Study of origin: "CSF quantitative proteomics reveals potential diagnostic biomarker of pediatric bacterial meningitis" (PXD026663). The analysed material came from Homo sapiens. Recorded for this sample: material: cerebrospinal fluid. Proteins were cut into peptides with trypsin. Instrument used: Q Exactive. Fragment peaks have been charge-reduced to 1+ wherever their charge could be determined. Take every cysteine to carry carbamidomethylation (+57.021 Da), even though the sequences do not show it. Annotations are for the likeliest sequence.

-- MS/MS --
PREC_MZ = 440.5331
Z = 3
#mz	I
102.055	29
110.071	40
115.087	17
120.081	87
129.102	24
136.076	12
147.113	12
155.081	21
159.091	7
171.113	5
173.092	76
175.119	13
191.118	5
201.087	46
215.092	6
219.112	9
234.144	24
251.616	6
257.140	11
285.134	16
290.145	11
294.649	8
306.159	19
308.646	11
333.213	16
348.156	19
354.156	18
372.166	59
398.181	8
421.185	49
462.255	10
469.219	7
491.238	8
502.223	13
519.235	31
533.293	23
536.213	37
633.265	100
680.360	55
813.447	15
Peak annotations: 306.159 = y2 +RM | 421.185 = y3 +D | 536.213 = y4 +D | 633.265 = y5 +P | 372.166 = b3 +SFH | 519.235 = b4 +F | 308.646 = b5^2+ +P | 354.156 = b3-H2O | 491.238 = a4 | 257.140 = FH-CO internal | 285.134 = FH internal | 110.071 = immonium H | 120.081 = immonium F
Assignment: SFHFPAPDDRM
Confidence: confident
Chemical formula: C59H82N16O17S | Theoretical neutral mass: 1318.5765 Da | Precursor mass error: +0.8 ppm | Backbone bonds with an ion: 7 of 10 | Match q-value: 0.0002 | Protein: Insulin-like growth factor-binding protein-like 1 (IGFBPL1, Q8WX77) | Precursor neutral mass: 1318.577 Da | Residues the ladder does not order: S1-H3, R10-M11